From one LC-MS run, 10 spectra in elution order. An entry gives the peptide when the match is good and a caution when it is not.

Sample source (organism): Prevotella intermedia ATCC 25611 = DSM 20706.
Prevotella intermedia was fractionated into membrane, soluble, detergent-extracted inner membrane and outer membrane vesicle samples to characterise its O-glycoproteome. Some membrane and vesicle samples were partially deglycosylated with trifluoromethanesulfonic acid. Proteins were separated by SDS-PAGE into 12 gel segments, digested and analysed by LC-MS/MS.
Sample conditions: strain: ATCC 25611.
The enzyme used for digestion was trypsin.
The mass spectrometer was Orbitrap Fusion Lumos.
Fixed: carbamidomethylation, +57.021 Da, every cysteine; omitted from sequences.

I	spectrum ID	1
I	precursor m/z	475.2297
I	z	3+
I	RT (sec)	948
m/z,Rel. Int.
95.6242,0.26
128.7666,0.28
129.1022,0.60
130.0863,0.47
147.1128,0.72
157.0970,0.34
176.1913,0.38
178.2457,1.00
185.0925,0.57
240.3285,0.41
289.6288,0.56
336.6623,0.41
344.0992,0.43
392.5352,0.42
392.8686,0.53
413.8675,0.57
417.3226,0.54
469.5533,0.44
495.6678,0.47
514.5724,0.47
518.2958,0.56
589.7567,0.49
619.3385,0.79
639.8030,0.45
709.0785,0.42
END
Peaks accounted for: y1+ +K = 147.1128, y5+ = 518.2958, y6+ +T = 619.3385, y11+++ = 413.8675, b2+ +SP = 185.0925, b11++ = 589.7567, y1-H2O+ = 129.1022, y1-NH3+ = 130.0863, a2+ = 157.0970, parent-NH3+++ = 469.5533
Plausible peptides:
* SPHM[Oxidation]HAQTSNAVK (90%)

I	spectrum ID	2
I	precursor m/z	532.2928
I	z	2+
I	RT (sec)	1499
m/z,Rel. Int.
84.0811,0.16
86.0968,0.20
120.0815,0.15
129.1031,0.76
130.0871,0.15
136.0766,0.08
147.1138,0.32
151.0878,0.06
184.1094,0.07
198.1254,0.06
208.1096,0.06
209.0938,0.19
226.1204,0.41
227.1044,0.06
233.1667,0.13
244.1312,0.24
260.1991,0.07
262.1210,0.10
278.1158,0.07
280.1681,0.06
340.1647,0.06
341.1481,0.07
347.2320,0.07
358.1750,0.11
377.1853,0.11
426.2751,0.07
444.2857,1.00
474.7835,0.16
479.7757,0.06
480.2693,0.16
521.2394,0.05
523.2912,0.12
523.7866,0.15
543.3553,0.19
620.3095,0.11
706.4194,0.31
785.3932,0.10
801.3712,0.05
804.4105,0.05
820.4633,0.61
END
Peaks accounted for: y1+ +K = 147.1138, y6+ = 706.4194, y7+ +N = 820.4633, b2+ +KD = 244.1312, b3+ +N = 358.1750, y1-H2O+ = 129.1031, y1-NH3+ = 130.0871, b2-H2O+ = 226.1204, b2-NH3+ = 227.1044, b3-H2O+ = 340.1647, b3-NH3+ = 341.1481, parent-H2O++ = 523.2912, parent-NH3++ = 523.7866, imm(K-NH3) = 84.0811, imm(L/I) = 86.0968, imm(F) = 120.0815
Plausible peptides:
* KDNVLEFAK (65%)
* DKNVLEFAK (25%)
The peaks leave doubt about the order of one residue pair.

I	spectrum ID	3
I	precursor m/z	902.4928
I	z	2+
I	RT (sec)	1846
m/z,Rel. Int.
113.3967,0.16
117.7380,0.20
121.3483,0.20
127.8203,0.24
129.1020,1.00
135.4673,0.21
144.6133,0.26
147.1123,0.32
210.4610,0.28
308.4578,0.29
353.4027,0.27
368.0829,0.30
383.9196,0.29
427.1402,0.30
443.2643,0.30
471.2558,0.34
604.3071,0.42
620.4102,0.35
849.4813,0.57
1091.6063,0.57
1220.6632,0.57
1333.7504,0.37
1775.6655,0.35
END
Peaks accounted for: y1+ +K = 147.1123, y5+ = 620.4102, y8+ +GGD = 849.4813, y10+ +EI = 1091.6063, b4+ = 471.2558, y1-H2O+ = 129.1020
Plausible peptides:
* VKNEIEEIGGDKFVVK (90%)

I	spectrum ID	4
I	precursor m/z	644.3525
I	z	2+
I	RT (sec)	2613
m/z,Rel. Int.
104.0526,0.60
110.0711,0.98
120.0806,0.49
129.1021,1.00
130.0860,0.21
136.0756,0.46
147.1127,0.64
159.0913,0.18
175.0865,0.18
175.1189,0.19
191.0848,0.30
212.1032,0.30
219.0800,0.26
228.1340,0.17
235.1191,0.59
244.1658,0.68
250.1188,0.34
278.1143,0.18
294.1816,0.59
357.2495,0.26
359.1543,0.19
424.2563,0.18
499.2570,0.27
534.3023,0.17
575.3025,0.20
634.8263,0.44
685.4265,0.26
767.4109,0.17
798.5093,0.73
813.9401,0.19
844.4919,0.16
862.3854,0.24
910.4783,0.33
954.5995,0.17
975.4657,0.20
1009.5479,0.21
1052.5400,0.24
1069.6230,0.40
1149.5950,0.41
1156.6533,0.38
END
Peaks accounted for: y1+ +K = 147.1127, y2+ +P = 244.1658, y3+ +L = 357.2495, y6+ +NIT = 685.4265, y7+ +L = 798.5093, y9+ +GV = 954.5995, y10+ +D = 1069.6230, y11+ +S = 1156.6533, b2+ +MS = 219.0800, y1-H2O+ = 129.1021, y1-NH3+ = 130.0860, a2+ = 191.0848, int SDGV = 359.1543, imm(M) = 104.0526
Plausible peptides:
* MSDGVLNITLPK (99%)

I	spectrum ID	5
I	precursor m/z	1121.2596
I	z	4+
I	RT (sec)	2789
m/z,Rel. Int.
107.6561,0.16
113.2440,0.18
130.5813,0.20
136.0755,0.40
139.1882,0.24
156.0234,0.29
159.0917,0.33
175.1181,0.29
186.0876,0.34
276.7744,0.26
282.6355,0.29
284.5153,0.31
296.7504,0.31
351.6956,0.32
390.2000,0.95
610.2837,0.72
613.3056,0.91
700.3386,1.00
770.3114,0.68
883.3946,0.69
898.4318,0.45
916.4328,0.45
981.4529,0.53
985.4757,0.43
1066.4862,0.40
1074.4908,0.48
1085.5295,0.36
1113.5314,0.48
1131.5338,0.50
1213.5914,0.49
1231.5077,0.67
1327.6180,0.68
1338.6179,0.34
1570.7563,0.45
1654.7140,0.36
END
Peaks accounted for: y3+ +NEK = 390.2000, y5+ +GY = 610.2837, y6+ +C = 770.3114, y7+ +L = 883.3946, y10+ +SNM[Oxidation] = 1231.5077, b6+ = 613.3056, b7+ +S = 700.3386, b9+ +PT = 898.4318, b10+ +S = 985.4757, b11+ +Q = 1113.5314, b13+ +VD = 1327.6180, b18++ = 981.4529, b19++ +W = 1074.4908, a11+ = 1085.5295, int AN = 186.0876, imm(Y) = 136.0755, imm(W) = 159.0917
Plausible peptides:
* RVGANDSPTSQVDNDNKYWITQGQAMFNLSNM[Oxidation]LCGYNEK (85%)

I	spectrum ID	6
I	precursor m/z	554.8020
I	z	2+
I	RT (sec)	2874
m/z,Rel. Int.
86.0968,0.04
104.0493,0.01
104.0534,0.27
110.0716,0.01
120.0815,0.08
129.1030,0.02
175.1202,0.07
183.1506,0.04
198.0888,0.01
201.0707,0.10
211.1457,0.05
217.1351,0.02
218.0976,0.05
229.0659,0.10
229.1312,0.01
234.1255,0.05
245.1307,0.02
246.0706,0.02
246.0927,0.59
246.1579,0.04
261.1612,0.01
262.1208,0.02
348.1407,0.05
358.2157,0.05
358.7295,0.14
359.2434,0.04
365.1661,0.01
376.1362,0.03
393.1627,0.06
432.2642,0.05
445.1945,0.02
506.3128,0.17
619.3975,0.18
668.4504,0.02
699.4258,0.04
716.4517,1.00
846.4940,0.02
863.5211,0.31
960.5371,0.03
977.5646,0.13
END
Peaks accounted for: y1+ +R = 175.1202, y2+ +A = 246.1579, y3+ +I = 359.2434, y4+ +F = 506.3128, y5+ +L = 619.3975, y6+ +P = 716.4517, y6++ = 358.7295, y7+ +F = 863.5211, y7++ = 432.2642, y8+ +N = 977.5646, b2+ +MN = 246.0927, b3+ +F = 393.1627, y2-NH3+ = 229.1312, y6-NH3+ = 699.4258, y7-NH3+ = 846.4940, y8-NH3+ = 960.5371, b2-NH3+ = 229.0659, b3-NH3+ = 376.1362, a2+ = 218.0976, a3+ = 365.1661, int PL-CO = 183.1506, int PL = 211.1457, int FP-CO = 217.1351, int NF-CO = 234.1255, int FP = 245.1307, int LF = 261.1612, int NF = 262.1208, int FPL = 358.2157, imm(L/I) = 86.0968, imm(M) = 104.0534, imm(F) = 120.0815
Plausible peptides:
* MNFPLFIAR (99%)

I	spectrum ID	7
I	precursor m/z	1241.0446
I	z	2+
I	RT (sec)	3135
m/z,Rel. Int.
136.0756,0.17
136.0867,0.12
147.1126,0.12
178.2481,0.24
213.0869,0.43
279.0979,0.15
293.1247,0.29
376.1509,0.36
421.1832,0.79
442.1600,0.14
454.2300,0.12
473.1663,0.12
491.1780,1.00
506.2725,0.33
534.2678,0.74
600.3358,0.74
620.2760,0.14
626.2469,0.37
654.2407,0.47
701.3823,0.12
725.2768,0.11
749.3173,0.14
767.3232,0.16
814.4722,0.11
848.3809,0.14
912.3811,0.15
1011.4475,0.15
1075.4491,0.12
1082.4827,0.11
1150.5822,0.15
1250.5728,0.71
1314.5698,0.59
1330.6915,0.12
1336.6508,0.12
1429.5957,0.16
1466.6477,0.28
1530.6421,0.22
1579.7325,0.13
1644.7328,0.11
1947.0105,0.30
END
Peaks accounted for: y1+ +K = 147.1126, y4+ +M[Oxidation]YY = 620.2760, y5+ +E = 749.3173, y6+ +Y = 912.3811, y7+ +Y = 1075.4491, y10+ +PAA = 1314.5698, y11+ +D = 1429.5957, y12+ +T = 1530.6421, y6-CH4SO+ = 848.3809, y7-CH4SO+ = 1011.4475, y8-CH4SO+ = 1082.4827, y10-CH4SO+ = 1250.5728, y12-CH4SO+ = 1466.6477, y13-CH4SO+ = 1579.7325, imm(Y) = 136.0756
Plausible peptides:
* AIPDYDYITDPAAYYEM[Oxidation]YYK (90%)

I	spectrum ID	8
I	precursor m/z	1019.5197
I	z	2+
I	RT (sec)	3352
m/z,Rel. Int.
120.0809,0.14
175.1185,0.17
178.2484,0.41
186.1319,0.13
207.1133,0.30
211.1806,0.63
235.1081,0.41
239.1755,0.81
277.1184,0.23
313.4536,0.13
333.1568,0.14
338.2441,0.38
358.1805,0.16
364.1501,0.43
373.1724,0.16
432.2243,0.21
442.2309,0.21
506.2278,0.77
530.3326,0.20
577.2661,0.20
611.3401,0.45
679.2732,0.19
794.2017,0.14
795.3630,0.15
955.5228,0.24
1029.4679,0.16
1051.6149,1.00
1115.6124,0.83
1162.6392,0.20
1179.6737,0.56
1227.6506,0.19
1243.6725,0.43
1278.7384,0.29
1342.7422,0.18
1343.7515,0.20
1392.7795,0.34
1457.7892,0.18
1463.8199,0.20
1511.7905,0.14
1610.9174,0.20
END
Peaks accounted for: y1+ +R = 175.1185, y4+ +ELL = 530.3326, y9+ = 1115.6124, y10+ +Q = 1243.6725, y11+ +V = 1342.7422, b2+ +SF = 235.1081, b3+ +E = 364.1501, b7+ = 795.3630, y9-CH4SO+ = 1051.6149, y10-CH4SO+ = 1179.6737, y11-CH4SO+ = 1278.7384, y12-CH4SO+ = 1392.7795, y13-CH4SO+ = 1463.8199, b6-NH3+ = 679.2732, a2+ = 207.1133, int FAN = 333.1568, int FANV = 432.2243, imm(F) = 120.0809, y11+ isotope = 1343.7515
Plausible peptides:
* SFEFANVQPVM[Oxidation]IEELLR (90%)

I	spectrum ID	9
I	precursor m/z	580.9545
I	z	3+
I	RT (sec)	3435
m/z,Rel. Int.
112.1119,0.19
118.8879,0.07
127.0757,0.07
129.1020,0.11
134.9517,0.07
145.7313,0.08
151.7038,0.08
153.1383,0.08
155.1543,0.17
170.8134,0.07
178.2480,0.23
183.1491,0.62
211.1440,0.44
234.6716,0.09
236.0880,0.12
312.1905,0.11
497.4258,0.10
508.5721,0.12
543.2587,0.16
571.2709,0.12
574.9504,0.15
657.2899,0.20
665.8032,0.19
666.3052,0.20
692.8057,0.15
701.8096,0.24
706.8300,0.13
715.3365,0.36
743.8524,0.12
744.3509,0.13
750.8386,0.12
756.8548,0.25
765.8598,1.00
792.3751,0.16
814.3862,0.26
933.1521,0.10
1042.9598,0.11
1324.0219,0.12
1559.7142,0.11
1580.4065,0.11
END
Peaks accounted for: y13++ = 715.3365, y14++ +T = 765.8598, y15++ +P = 814.3862, y15+++ = 543.2587, b2+ +LP = 211.1440, b3+ +T = 312.1905, y1-H2O+ = 129.1020, y14-H2O++ = 756.8548, a2+ = 183.1491, parent-H2O+++ = 574.9504
Plausible peptides:
* LPTGCVATAMAQVMYK (60%)

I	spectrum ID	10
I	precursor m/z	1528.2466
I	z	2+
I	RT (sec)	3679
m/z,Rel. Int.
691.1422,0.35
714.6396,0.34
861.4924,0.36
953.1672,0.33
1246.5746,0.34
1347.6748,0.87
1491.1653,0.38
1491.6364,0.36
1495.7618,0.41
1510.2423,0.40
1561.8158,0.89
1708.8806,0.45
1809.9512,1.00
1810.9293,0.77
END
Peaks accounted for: y8+ = 861.4924, y13+ = 1347.6748, y15+ +TI = 1561.8158, y16+ +F = 1708.8806, y17+ +T = 1809.9512, b11+ = 1246.5746
Plausible peptides:
* GNNFEVLEDDITFTIDGNTVVLNGTVMK (60%)